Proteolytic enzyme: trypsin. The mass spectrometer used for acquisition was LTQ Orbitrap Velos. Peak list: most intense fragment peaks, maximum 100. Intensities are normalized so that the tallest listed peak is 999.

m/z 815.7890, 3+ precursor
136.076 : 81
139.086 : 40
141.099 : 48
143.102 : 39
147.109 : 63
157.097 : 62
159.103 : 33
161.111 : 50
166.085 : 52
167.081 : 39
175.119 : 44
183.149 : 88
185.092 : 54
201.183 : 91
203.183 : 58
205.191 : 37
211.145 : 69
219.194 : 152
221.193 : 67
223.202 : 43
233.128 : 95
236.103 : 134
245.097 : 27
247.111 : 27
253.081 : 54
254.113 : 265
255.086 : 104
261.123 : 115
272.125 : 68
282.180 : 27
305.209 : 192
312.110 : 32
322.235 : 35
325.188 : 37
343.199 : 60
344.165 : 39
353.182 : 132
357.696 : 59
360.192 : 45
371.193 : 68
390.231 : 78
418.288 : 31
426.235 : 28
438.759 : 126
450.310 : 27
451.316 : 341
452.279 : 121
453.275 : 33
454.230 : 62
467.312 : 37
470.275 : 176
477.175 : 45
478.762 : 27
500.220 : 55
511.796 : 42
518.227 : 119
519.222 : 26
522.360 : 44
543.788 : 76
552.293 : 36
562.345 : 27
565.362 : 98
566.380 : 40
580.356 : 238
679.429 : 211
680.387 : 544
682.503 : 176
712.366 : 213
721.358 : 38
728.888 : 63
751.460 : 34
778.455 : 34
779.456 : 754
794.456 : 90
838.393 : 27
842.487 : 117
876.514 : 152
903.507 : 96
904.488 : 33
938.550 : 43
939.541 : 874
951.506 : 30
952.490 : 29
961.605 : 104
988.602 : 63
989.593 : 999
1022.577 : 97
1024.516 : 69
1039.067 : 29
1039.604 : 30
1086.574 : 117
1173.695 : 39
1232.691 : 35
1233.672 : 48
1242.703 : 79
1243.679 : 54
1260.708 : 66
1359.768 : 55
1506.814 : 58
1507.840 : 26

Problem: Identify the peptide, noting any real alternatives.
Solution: {"[iTRAQ8plex]-FLDVPIPSSVM[Oxidation]PYVEK[iTRAQ8plex]": 0.99}

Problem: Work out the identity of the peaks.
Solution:
  451.316 y1
  580.356 y2
  679.429 y3
  842.487 y4
  939.541 y5
  470.275 y5^2
  1086.574 y6
  543.788 y6^2
  728.888 y10^2
  452.279 b1
  565.362 b2
  680.387 b3
  779.456 b4
  876.514 b5
  989.593 b6
  1260.708 b9
  1359.768 b10
  1506.814 b11
  562.345 y2-H2O
  1022.577 y6-CH4SO
  511.796 y6-CH4SO^2
  1242.703 b9-H2O
  751.460 a4
  794.456 precursor-CH4SO^3
  157.097 internal PS-CO
  167.081 internal PS-H2O
  183.149 internal PI-CO
  185.092 internal PS
  211.145 internal PI
  233.128 internal PY-CO
  247.111 internal VM[Oxidation]
  254.113 internal PSS-H2O
  261.123 internal PY
  272.125 internal PSS
  344.165 internal VM[Oxidation]P
  360.192 internal PYV
  371.193 internal PSSV
  518.227 internal PSSVM[Oxidation]
  136.076 Imm-Y
  305.209 intact tag